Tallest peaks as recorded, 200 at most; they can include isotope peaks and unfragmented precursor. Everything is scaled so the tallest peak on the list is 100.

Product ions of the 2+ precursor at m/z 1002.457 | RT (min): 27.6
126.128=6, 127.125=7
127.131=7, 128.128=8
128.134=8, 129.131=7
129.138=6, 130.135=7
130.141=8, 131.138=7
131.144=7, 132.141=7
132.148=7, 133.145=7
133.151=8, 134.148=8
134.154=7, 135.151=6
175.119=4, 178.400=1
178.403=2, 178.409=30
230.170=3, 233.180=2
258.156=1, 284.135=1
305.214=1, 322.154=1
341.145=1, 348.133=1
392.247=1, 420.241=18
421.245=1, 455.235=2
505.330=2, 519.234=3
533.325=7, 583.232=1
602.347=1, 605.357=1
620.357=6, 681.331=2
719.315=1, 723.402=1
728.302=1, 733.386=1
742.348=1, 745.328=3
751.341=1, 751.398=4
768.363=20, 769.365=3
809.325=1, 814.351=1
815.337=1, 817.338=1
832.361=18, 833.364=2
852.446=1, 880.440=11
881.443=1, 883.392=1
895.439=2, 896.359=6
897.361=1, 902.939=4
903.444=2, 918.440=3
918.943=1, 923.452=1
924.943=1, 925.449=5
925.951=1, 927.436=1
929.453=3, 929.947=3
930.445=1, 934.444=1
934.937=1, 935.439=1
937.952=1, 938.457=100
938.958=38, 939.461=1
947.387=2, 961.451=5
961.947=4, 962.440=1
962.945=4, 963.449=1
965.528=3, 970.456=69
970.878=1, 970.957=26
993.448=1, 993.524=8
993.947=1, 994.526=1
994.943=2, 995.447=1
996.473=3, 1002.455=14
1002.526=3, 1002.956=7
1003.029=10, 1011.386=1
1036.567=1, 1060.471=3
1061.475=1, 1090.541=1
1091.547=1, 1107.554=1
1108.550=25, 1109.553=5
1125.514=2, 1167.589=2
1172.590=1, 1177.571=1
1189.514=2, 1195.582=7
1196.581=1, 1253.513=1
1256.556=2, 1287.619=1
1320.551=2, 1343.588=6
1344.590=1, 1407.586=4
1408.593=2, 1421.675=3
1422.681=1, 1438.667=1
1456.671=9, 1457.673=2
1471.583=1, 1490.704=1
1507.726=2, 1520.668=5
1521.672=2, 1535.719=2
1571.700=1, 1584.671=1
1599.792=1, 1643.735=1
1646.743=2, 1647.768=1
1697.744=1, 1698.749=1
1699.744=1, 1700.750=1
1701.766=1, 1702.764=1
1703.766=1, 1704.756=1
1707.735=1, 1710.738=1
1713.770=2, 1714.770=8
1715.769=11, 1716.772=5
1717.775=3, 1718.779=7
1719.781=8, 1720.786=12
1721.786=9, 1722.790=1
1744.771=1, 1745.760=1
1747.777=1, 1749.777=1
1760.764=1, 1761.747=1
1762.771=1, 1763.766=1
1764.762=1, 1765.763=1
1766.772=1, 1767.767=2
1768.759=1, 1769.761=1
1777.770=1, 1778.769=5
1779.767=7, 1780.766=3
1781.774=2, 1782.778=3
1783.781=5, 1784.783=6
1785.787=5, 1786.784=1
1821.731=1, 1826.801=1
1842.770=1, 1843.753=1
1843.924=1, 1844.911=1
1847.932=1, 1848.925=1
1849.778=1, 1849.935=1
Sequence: (tmtpro)-DISMEIDSPENM(ox)M(ox)R
Match confidence: 99%
Modifications: a TMTpro tag on the N-terminus, oxidation on M12 and oxidation on M13; Monoisotopic mass: 2002.8971 Da; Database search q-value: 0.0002; Measured neutral mass: 2002.899 Da; Residues whose order the peaks leave open: P9-E10
Assignments:
175.12  y(1)
322.15  y(2)
583.23  y(4)
809.33  y(6)
896.36  y(7)
1011.39  y(8)
1253.51  y(10)
1471.58  y(12)
1584.67  y(13)
420.24  b(1)
533.33  b(2)
620.36  b(3)
751.40  b(4)
880.44  b(5)
993.52  b(6)
1108.55  b(7)
1195.58  b(8)
1421.68  b(10)
1535.72  b(11)
258.16  y(2)-64
519.23  y(4)-64
745.33  y(6)-64
832.36  y(7)-64
947.39  y(8)-64
1060.47  y(9)-64
1189.51  y(10)-64
1320.55  y(11)-64
1407.59  y(12)-64
1520.67  y(13)-64
602.35  b(3)-18
733.39  b(4)-18
1090.54  b(7)-18
1177.57  b(8)-18
392.25  a(1)
505.33  a(2)
723.40  a(4)
852.45  a(5)
965.53  a(6)
1167.59  a(8)
1507.73  a(11)
970.46  p-64^2
993.45  p-18^2
1002.46  p^2
305.21  tag ion
126.13  reporter
127.13  reporter
127.13  reporter
128.13  reporter
128.13  reporter
129.13  reporter
129.14  reporter
130.14  reporter
130.14  reporter
131.14  reporter
131.14  reporter
132.14  reporter
132.15  reporter
133.15  reporter
133.15  reporter
134.15  reporter
134.15  reporter
135.15  reporter
421.25  b(1) M+1
833.36  y(7)-64 M+1
881.44  b(5) M+1
897.36  y(7) M+1
970.96  p-64^2 M+1
993.95  p-18^2 M+1
994.53  b(6) M+1
1002.96  p^2 M+1
1061.48  y(9)-64 M+1
1091.55  b(7)-18 M+1
1109.55  b(7) M+1
1196.58  b(8) M+1
1408.59  y(12)-64 M+1
1422.68  b(10) M+1
1521.67  y(13)-64 M+1

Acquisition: Derived from Homo sapiens. Sample conditions: strain: HCT116; material: cell lysate; extract: soluble fraction after 48-58 °C heat gradient; multiplexed treatments: water control, O-acetyl-ADP-ribose, ADP-ribose, nicotinamide, NAD, AMP (1 mM each). Protein digestion was performed with trypsin. Instrument: Orbitrap Fusion Lumos (fragmentation by HCD).